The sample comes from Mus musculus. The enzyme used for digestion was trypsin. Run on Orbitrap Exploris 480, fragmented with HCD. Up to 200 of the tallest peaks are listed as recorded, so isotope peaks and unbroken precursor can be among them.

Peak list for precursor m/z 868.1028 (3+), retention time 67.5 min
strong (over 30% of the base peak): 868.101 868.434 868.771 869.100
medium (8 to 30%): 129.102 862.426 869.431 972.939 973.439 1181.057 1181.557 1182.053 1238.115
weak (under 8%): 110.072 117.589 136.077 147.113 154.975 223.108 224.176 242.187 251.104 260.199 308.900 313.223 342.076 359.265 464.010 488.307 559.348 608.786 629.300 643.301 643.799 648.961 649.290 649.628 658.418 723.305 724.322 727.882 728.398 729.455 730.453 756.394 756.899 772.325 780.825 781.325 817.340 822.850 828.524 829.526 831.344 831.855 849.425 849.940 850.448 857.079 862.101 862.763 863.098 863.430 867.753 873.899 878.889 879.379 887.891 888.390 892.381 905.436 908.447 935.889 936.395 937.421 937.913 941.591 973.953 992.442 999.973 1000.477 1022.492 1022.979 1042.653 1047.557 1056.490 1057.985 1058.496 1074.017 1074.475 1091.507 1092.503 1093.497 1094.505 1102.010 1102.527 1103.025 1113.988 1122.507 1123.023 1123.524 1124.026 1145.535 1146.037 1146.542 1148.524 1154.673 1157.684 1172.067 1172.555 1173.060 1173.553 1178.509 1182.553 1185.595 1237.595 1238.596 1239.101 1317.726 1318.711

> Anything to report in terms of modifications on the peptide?
Yes, this peptide carries carbamidomethylation on C14.

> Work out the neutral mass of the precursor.
From (m/z − 1.00728) × 3 we get 2601.287 Da.

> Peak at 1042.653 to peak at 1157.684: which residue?
The step is 115.031; aspartate (D) has residue mass 115.027 and matches it.

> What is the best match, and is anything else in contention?
KLASGFGEDADGHC[+57.0215]DTIVAVAEVIK [99%]

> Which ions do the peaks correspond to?
imm H 110.07; y1-H2O 129.10; y1 147.11; b2-H2O 224.18; b2 242.19; y2 260.20; b3 313.22; y3 359.27; y4 488.31; y5 559.35; b13 2+ 643.30; b13 2+ iso1 643.80; y6 658.42; b14 2+ 723.31; y13 2+ 727.88; y7 729.46; y7 iso1 730.45; y14 2+ 756.39; y14 2+ iso1 756.90; b15-NH3 2+ 772.33; b15 2+ 780.83; b15 2+ iso1 781.33; b16-NH3 2+ 822.85; y8 828.52; y8 iso1 829.53; b16 2+ 831.34; y16 2+ 849.43; p-H2O 3+ 862.10; p 3+ 868.10; p 3+ iso1 868.43; p 3+ iso2 868.77; p 3+ iso3 869.10; b17-H2O 2+ 878.89; b17-NH3 2+ 879.38; b17 2+ 887.89; b17 2+ iso1 888.39; b9 905.44; b18 2+ 937.42; y9 941.59; b19 2+ 972.94; b19 2+ iso1 973.44; y19 2+ 999.97; y19 2+ iso1 1000.48; b20 2+ 1022.49; y10 1042.65; b21 2+ 1057.99; b21 2+ iso1 1058.50; b11-NH3 1074.48; b11 1091.51; b11 iso1 1092.50; b11 iso2 1093.50; b11 iso3 1094.51; y21 2+ 1102.01; b22-NH3 2+ 1113.99; b22 2+ 1122.51; y22 2+ 1145.54; y22 2+ iso1 1146.04; y22 2+ iso2 1146.54; b12 1148.52; y11 1157.68; b23 2+ 1172.07; y23 2+ 1181.06; y23 2+ iso1 1181.56; y23 2+ iso2 1182.05; y23 2+ iso3 1182.55; y24 2+ 1237.60; y12 1317.73